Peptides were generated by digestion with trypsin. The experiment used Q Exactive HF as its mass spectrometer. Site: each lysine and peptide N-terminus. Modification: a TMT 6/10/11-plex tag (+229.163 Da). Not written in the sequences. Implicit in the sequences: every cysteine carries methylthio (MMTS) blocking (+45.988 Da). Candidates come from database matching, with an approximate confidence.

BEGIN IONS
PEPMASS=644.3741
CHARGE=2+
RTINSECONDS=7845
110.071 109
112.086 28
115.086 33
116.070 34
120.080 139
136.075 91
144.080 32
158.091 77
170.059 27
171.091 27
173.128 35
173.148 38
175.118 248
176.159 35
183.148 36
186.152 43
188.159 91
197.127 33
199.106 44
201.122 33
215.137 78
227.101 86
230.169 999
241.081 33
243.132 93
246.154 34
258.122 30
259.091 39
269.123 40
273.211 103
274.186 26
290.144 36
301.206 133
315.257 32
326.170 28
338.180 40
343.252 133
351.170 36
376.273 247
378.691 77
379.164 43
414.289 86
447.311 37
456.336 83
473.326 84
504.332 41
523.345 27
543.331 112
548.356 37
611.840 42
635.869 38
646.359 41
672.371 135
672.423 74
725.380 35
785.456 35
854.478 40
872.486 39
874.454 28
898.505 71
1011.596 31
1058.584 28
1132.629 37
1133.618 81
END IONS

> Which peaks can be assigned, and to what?
175.118 y1 +R
874.454 y7
301.206 b1 +A
414.289 b2 +L
543.331 b3 +E
672.371 b4 +E
785.456 b5 +I
872.486 b6 +S
158.091 y1-17
854.478 b6-18
273.211 a1
112.086 R-17 immonium
230.169 cleaved tag

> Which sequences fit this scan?
ALEEISLQR (99%)

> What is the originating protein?
Leucine-rich repeat-containing G-protein coupled receptor 4 (Lgr4, A2ARI4, Mus musculus), residues 366 to 374 (other genes whose proteins hold it: 1).

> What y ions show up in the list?
y1 and y7.